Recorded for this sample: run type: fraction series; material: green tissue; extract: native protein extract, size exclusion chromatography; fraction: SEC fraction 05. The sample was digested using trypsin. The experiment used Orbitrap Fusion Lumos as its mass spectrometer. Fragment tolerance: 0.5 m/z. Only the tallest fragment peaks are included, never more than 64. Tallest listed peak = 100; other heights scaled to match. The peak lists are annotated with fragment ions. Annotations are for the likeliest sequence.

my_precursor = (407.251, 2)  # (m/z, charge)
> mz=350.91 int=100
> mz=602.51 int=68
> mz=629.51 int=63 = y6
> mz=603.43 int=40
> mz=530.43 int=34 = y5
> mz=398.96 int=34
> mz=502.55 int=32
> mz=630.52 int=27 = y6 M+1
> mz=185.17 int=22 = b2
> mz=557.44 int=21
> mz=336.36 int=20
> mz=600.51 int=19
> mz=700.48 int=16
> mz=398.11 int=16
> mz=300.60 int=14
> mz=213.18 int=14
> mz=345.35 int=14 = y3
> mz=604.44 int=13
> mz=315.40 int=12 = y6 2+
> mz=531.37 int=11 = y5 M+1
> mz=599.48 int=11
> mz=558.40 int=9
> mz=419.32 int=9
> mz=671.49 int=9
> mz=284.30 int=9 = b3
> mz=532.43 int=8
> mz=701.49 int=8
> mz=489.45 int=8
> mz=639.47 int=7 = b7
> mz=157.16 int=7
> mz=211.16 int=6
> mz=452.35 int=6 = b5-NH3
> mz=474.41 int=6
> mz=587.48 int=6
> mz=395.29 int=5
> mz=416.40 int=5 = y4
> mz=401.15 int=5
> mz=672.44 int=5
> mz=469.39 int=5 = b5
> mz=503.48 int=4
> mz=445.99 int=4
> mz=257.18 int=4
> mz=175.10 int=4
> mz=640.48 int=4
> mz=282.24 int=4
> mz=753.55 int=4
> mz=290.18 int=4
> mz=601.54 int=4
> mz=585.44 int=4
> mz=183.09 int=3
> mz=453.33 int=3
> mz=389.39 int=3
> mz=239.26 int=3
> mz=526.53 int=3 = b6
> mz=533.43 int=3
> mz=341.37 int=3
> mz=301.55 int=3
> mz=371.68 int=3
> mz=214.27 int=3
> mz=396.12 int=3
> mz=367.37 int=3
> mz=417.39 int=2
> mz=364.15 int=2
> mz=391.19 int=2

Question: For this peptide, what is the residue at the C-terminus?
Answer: That is arginine (R).

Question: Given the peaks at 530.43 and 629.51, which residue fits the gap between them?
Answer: That is a gap of 99.08, so it matches valine (V) (residue mass 99.07).

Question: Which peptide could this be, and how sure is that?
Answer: ALVNAGLR, 99%

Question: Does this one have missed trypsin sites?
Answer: None were missed.

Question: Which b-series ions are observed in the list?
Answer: b2, b3, b5, b6 and b7.